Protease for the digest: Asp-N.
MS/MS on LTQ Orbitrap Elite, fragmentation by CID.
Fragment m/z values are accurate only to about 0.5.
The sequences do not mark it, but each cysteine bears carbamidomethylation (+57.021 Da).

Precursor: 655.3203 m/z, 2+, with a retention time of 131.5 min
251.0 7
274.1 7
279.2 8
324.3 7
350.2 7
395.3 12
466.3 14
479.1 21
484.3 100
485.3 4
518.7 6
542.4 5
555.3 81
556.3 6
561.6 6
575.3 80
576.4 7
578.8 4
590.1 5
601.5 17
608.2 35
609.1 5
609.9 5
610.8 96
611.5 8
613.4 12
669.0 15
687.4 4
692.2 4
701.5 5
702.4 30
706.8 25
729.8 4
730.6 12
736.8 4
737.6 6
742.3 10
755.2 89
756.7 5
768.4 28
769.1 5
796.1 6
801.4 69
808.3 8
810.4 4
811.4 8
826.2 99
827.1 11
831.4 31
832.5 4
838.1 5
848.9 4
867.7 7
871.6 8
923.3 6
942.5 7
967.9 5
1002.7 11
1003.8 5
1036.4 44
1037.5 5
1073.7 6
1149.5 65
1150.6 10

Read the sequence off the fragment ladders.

The neutral mass of the precursor (m/z 655.3203, 2+) is 1308.626 Da.

y series read C-terminus first; origin at water plus a proton (19.018):
y? 274.1: +255.1 = a gap that could be R + V
y? 484.3: +210.2 = a gap that could be L/I + P
y? 555.3: +71.0 = A
y? 702.4: +147.1 = F
y? 831.4: +129.0 = E
Delta mass, final y ion to intact peptide (MH+): 478.2 = a gap that this step does not resolve

Starting from a proton (1.007), the b series reads from the N-terminus:
b2 279.2: +278.2 = a gap that could be D + Y, or F + M, or M + M(+15.99)
b3 350.2: +71.0 = A
b4 479.1: +128.9 = E
b5 608.2: +129.1 = E
b6 755.2: +147.0 = F
b7 826.2: +71.0 = A
b8 923.3: +97.1 = P
b9 1036.4: +113.1 = L/I
b10 1149.5: +113.1 = L/I
From the last b ion to the whole peptide (MH+, less water): 142.1 = perhaps A + A

From these steps alone: [gap 278.2]AEEFAPLL[gap 142.1]. Leu and Ile weigh the same, so both are written L.

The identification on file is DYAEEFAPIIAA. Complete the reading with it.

278.2: DY, 278.090 by calculation
142.1: AA, 142.074 by calculation
Calculated mass 1308.624 Da; observed 1308.626 Da.

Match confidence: near certain, 99%
Peak identities:
- a(2), 251.0
- y(3), 274.1
- b(2), 279.2
- b(3), 350.2
- y(5)-H2O, 466.3
- b(4), 479.1
- y(5), 484.3
- y(5) isotope, 485.3
- y(6), 555.3
- y(6) isotope, 556.3
- b(5)-H2O, 590.1
- b(5), 608.2
- b(5) isotope, 609.1
- y(7), 702.4
- b(6), 755.2
- b(7)-H2O, 808.3
- b(7), 826.2
- b(7) isotope, 827.1
- y(8), 831.4
- y(8) isotope, 832.5
- b(8), 923.3
- y(9)-H2O, 942.5
- b(9), 1036.4
- b(9) isotope, 1037.5
- b(10), 1149.5
- b(10) isotope, 1150.6